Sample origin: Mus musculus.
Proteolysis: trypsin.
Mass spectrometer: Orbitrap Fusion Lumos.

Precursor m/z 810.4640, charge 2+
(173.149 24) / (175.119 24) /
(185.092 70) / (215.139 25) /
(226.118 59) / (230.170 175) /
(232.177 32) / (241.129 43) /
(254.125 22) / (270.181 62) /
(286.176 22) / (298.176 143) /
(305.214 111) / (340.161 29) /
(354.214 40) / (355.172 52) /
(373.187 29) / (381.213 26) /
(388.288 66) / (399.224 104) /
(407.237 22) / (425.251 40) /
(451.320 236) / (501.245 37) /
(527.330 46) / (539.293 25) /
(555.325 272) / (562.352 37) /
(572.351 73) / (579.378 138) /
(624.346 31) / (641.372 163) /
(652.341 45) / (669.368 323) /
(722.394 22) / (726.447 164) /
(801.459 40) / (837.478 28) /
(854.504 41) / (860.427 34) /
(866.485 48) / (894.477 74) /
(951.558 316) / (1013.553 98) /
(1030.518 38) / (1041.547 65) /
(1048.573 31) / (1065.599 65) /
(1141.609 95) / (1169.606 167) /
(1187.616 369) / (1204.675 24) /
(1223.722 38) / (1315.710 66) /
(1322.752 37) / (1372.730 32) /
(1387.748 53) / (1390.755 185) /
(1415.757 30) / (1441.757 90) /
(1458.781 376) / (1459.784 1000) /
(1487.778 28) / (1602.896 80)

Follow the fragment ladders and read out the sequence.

The precursor's neutral mass is 1618.913 Da, given m/z 810.4640 and charge 2+.

Series: y; read from: C-terminus; start: water plus a proton (19.018):
y1 451.320: +432.302 = K(+304.21)
y2 579.378: +128.058 = Q
y3 726.447: +147.069 = F
y4 854.504: +128.057 = Q
y5 951.558: +97.054 = P
y6 1065.599: +114.041 = N
y8 1322.752: +257.153 = maybe R + T; order not shown
The whole peptide (MH+) lies 297.17 above the last y ion, matching unidentified residues

The b-ion series, read from the N-terminus, with a start of 1.007 (one proton):
b2 185.092: +184.085 = maybe P + S; order not shown
b3 298.176: +113.084 = L/I
b4 399.224: +101.048 = T
b5 555.325: +156.101 = R
b6 669.368: +114.043 = N
b8 894.477: +225.109 = maybe P + Q; order not shown
b9 1041.547: +147.070 = F
b10 1169.606: +128.059 = Q
How far from the last b ion to MH+ minus water? 432.30 = K(+304.21)

Putting the steps together: [184.085 Da]LTRNPQFQK(+304.21). This is not a full sequence. Mass does not tell L from I, so L stands for either.

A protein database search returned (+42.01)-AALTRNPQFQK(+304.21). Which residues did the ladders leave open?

(+42.01)-AA accounts for the 184.085 gap (calc. 184.085).
Whole peptide: calculated 1618.912 Da, measured 1618.913.

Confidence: 99%
Identified fragments: {"451.320": "y1", "579.378": "y2", "726.447": "y3", "854.504": "y4", "951.558": "y5", "1065.599": "y6", "1322.752": "y8", "185.092": "b2", "298.176": "b3", "399.224": "b4", "555.325": "b5", "669.368": "b6", "894.477": "b8", "1041.547": "b9", "1169.606": "b10", "562.352": "y2-NH3", "837.478": "y4-NH3", "1048.573": "y6-NH3", "1204.675": "y7-NH3", "381.213": "b4-H2O", "652.341": "b6-NH3", "270.181": "a3", "527.330": "a5", "641.372": "a6", "866.485": "a8", "1013.553": "a9", "1141.609": "a10", "801.459": "p-H2O^2", "286.176": "ALT internal", "340.161": "NPQ internal", "373.187": "PQF internal", "501.245": "PQFQ internal", "305.214": "whole tag"}